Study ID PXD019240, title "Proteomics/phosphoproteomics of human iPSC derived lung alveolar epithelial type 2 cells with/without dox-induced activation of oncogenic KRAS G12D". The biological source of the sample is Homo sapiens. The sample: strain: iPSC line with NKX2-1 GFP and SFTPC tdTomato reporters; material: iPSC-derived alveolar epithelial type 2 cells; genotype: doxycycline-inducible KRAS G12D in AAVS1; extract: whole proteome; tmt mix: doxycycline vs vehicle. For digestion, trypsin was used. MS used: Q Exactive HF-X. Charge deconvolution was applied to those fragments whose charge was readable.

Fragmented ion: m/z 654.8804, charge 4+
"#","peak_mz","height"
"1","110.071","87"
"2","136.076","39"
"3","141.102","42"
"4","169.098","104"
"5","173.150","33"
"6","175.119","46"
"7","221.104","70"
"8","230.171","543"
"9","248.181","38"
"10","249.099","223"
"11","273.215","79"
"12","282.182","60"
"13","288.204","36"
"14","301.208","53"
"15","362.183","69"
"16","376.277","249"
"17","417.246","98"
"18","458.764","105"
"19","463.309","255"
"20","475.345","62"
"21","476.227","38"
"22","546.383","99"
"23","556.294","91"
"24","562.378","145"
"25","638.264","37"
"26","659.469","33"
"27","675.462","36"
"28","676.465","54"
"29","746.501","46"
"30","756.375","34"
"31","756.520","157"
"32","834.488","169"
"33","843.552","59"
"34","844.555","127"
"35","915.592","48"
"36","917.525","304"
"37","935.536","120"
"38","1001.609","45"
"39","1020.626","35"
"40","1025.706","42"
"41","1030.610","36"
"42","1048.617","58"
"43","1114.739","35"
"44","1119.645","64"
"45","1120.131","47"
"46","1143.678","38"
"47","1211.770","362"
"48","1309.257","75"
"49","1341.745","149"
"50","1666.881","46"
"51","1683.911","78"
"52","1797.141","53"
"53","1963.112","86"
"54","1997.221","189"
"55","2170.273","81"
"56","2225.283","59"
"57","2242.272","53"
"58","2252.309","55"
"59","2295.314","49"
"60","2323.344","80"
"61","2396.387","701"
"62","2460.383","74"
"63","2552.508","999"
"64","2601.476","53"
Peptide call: [TMT6plex]-AM[Oxidation]GDAEIK[TMT6plex]DGERLPLAVK[TMT6plex], high, 99%
Modifications: a TMT 6/10/11-plex tag on the N-terminus, oxidation on M2, a TMT 6/10/11-plex tag on K8 and a TMT 6/10/11-plex tag on K18; Formula: C106[13C]12H201N26[15N]3O34S; Calculated monoisotopic mass: 2615.4925 Da; Mass error: -0.0 ppm; Matched intensity: 31%; Protein match: Coatomer subunit beta' (COPB2, P35606)
Fragment matches: 376.277 y1, 475.345 y2, 546.383 y3, 659.469 y4, 756.520 y5, 1025.706 y7, 1211.770 y9, 1797.141 y12, 1997.221 y14, 301.208 b1, 2252.309 y17-CH4SO, 556.294 b4-CH4SO, 756.375 b6-CH4SO, 1341.745 b9-CH4SO, 1683.911 b12-CH4SO, 273.215 a1, 230.171 tag ion